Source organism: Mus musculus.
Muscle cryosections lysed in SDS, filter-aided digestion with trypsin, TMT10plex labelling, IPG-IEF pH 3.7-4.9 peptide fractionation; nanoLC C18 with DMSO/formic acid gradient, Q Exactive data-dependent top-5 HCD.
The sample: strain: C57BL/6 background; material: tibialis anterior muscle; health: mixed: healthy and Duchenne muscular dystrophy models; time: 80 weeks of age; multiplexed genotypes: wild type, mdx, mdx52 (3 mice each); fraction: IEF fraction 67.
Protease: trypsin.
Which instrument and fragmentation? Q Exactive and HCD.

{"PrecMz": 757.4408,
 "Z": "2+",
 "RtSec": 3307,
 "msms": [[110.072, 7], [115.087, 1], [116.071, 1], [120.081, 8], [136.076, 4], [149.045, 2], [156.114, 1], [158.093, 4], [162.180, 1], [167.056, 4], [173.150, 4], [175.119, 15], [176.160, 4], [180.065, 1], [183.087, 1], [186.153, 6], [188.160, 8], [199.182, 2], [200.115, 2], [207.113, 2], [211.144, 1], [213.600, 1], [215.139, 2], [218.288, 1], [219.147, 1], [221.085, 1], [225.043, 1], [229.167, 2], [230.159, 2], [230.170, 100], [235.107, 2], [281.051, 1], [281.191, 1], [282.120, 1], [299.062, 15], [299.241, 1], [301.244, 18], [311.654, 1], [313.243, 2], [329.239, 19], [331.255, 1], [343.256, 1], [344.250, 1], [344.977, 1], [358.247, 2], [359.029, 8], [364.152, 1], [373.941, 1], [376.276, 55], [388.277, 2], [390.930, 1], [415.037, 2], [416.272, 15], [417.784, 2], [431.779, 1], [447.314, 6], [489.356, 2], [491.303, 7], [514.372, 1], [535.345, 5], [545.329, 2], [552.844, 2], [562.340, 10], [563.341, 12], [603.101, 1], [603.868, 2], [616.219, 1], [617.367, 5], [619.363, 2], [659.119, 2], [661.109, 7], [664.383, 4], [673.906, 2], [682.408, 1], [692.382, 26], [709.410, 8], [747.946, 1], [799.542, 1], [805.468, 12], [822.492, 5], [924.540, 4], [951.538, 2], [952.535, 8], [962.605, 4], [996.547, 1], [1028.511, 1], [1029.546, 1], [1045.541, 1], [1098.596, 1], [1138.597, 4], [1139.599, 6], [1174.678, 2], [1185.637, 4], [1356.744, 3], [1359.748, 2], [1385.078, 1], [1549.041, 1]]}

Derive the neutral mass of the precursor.
Subtract 1.00728 from the m/z and multiply the result by 2: 1512.867 Da.

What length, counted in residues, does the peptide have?
The peptide is 9 residues long.

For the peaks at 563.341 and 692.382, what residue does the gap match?
The two peaks differ by 129.041; this matches glutamate (E), residue mass 129.043.

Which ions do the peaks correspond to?
  376.276 y1
  491.303 y2
  562.340 y3
  709.410 y4
  822.492 y5
  951.538 y6
  1098.596 y7
  1185.637 y8
  329.239 b1
  416.272 b2
  563.341 b3
  692.382 b4
  805.468 b5
  952.535 b6
  1138.597 b8
  545.329 b3-H2O
  301.244 a1
  388.277 a2
  535.345 a3
  664.383 a4
  924.540 a6
  207.113 internal-SF-CO
  235.107 internal-SF
  364.152 internal-SFE
  120.081 immonium F
  230.170 cleaved tag

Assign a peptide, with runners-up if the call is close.
[TMT6plex]-VSFELFADK[TMT6plex] (prob. 99%)

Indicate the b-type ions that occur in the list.
b1, b2, b3, b4, b5, b6 and b8.

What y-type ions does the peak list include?
y1, y2, y3, y4, y5, y6, y7 and y8.

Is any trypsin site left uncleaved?
There are none.